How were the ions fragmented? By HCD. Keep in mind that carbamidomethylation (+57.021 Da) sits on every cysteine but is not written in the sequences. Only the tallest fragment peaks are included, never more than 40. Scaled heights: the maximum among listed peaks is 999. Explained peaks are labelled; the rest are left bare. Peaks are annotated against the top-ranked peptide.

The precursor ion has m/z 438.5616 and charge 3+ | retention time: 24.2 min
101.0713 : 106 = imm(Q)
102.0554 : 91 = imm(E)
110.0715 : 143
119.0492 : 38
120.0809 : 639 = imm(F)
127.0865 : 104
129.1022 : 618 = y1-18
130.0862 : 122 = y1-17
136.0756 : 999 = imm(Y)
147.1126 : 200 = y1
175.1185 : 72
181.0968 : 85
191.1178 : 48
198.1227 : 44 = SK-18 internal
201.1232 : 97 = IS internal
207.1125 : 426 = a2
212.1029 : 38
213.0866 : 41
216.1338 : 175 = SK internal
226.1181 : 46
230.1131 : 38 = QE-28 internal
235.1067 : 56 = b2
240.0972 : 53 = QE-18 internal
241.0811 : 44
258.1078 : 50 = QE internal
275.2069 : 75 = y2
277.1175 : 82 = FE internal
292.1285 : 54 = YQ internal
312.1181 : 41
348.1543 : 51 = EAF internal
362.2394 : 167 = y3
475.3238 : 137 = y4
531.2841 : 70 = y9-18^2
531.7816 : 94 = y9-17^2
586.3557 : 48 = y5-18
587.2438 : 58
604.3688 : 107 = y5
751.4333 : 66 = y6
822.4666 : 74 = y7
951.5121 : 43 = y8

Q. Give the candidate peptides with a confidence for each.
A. AYQEAFEISKK
How sure: confident, 99%
Other candidates: none

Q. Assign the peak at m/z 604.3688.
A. At m/z 604.3688: y5, corresponding to the last 5 residues (EISKK), charge 1+.

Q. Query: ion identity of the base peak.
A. The peak at m/z 136.0756 is imm(Y): the immonium ion of tyrosine.

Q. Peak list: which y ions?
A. y1, y2, y3, y4, y5, y6, y7 and y8.